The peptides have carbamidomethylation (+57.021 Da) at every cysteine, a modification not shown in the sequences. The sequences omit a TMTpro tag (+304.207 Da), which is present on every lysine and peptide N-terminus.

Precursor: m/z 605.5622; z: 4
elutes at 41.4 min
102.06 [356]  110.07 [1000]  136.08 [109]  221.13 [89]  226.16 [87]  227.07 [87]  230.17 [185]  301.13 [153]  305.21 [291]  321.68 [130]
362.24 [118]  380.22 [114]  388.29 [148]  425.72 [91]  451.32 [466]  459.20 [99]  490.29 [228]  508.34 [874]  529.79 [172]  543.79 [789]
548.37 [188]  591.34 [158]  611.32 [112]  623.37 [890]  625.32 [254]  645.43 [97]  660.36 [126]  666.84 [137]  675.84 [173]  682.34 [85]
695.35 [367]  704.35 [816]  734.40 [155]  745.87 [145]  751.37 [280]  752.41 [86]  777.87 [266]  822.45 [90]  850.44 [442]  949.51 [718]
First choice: GQTCVVHYTGM[Oxidation]LEDGK - 99%
PTMs: oxidation on M11; Calculated monoisotopic mass: 2418.2169 Da; Precursor mass error: +1.2 ppm; Backbone bonds with an ion: 15 of 15; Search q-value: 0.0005; Protein: Peptidyl-prolyl cis-trans isomerase FKBP1A (FKBP1A, P62942); Position in protein: 20-35; Species: Homo sapiens
Explained peaks: 102.06 = imm E; 110.07 = imm H; 136.08 = imm Y; 226.16 = y1++; 301.13 = int HY; 305.21 = tag ion; 362.24 = b1; 451.32 = y1; 459.20 = int HYTG; 490.29 = b2; 508.34 = y2; 543.79 = b7++; 591.34 = b3; 623.37 = y3; 625.32 = b8++; 666.84 = b9-H2O++; 675.84 = b9++; 695.35 = b10-H2O++; 704.35 = b10++; 734.40 = y4-H2O; 751.37 = b4; 752.41 = y4; 777.87 = b11++; 822.45 = a5; 850.44 = b5; 949.51 = b6

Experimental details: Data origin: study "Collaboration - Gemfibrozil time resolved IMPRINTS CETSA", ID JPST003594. Sample from Homo sapiens. Experimental condition: strain: PC3; fraction: 8. Digest: trypsin. For these measurements the instrument was Q Exactive and fragmentation was done by HCD.